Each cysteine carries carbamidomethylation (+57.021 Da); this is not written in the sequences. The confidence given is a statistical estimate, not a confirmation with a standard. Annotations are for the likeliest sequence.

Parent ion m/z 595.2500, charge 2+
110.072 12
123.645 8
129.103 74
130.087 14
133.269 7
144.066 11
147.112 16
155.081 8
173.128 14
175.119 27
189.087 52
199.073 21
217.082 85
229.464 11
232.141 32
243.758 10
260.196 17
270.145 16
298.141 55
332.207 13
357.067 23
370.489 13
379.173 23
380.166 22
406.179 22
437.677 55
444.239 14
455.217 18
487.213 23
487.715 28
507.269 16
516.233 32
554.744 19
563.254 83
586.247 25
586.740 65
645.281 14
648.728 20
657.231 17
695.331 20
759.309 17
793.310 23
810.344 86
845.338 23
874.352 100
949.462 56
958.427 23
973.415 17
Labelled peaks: 175.12 = y1 +R; 232.14 = y2 +G; 379.17 = y3 +M(+15.99); 516.23 = y4 +H; 645.28 = y5 +E; 759.31 = y6 +N; 380.17 = y6^2+; 874.35 = y7 +D; 437.68 = y7^2+; 973.42 = y8 +V; 487.21 = y8^2+; 217.08 = b2 +DT; 810.34 = y7-CH4SO; 199.07 = b2-H2O; 298.14 = b3-H2O; 657.23 = b6-NH3; 793.31 = b7-H2O; 189.09 = a2; 563.25 = precursor-CH4SO^2+; 586.25 = precursor-H2O^2+; 586.74 = precursor-NH3^2+; 110.07 = H immonium; 487.72 = y8^2+ iso1
Shortlist: {"DTVDNEHM(+15.99)GR": "99%"}
Modifications: oxidation on M8 | Elemental formula: C45H72N16O20S | Calculated monoisotopic mass: 1188.4830 Da | Error: +2.1 ppm | Matched intensity: 65% | Backbone bonds with an ion: 8 of 9 | Protein: E3 ubiquitin-protein ligase PPP1R11 (PPP1R11, O60927) | Order taken from the database: D1-T2

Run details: Sampled organism(s): Homo sapiens. Spectra were acquired by HCD fragmentation.